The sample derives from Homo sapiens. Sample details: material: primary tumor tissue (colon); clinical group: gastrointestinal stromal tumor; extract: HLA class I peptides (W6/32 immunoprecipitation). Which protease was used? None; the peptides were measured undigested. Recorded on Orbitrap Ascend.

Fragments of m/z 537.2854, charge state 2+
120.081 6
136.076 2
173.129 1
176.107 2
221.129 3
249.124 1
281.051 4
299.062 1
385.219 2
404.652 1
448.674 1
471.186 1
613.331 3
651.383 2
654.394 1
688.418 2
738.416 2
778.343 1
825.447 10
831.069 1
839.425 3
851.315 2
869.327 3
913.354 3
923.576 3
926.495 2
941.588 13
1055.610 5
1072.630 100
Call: FTSSLSLRY [very strong]
Modifications: none
Molecular formula: C49H76N12O15
Calculated monoisotopic mass: 1072.5553 Da
Error: +0.9 ppm
Share of listed intensity explained: 15%
Cleavages seen: 4 of 8
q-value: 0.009
Protein's organism: Homo sapiens
Residues whose order the peaks leave open: L5-Y9
Peak labels: {"y5": 651.383, "y6": 738.416, "y7": 825.447, "y8": 926.495, "b2": 249.124, "a2": 221.129, "immonium F": 120.081, "immonium Y": 136.076}